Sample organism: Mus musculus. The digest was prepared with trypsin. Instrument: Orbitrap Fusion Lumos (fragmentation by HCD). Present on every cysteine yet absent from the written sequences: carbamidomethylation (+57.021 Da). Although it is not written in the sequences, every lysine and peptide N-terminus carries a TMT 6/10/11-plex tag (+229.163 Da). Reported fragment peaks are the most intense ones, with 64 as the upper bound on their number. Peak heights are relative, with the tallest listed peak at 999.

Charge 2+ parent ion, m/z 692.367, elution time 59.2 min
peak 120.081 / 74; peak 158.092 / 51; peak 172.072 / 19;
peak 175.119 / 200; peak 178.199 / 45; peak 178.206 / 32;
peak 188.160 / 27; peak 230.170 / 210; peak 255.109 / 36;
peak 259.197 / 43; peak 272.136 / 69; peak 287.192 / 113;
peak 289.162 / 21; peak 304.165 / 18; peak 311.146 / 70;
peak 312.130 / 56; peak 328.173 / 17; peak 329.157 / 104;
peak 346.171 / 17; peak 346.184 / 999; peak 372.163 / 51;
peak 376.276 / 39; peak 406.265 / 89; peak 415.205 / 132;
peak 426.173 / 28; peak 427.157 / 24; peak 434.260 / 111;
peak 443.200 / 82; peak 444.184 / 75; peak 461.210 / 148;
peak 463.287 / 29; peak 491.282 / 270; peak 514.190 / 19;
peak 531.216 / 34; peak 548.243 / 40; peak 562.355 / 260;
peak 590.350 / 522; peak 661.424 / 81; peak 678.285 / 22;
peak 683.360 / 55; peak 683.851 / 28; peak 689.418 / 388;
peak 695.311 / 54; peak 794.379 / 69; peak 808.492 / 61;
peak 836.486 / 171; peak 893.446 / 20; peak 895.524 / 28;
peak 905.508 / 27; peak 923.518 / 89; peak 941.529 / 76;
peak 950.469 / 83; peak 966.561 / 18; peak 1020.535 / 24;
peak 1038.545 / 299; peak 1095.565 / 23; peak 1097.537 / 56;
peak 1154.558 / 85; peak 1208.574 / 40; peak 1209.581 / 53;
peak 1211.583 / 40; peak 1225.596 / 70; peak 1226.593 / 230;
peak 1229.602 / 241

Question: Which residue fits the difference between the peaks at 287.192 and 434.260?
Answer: The two peaks differ by 147.068; this matches phenylalanine (F), residue mass 147.068.

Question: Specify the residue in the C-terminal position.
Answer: Arginine (R)

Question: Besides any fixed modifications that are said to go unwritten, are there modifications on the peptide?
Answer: Yes, it carries deamidation on N8.

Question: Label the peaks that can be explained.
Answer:
175.119	y1 +R
289.162	y2 +N
346.184	y3 +G
461.210	y4 +N[Deamidated]
548.243	y5 +S
695.311	y6 +F
794.379	y7 +V
893.446	y8 +V
950.469	y9 +G
1097.537	y10 +F
287.192	b1 +G
434.260	b2 +F
491.282	b3 +G
590.350	b4 +V
689.418	b5 +V
836.486	b6 +F
923.518	b7 +S
1038.545	b8 +N[Deamidated]
1095.565	b9 +G
158.092	y1-NH3
272.136	y2-NH3
328.173	y3-H2O
329.157	y3-NH3
443.200	y4-H2O
444.184	y4-NH3
531.216	y5-NH3
678.285	y6-NH3
905.508	b7-H2O
1020.535	b8-H2O
259.197	a1
406.265	a2
463.287	a3
562.355	a4
661.424	a5
808.492	a6
895.524	a7
683.360	p-H2O++
683.851	p-NH3++
172.072	int GN
304.165	int FGV
120.081	F immonium
230.170	intact tag

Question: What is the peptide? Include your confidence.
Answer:
1. GFGVVFSN[Deamidated]GNR (confidence 99%)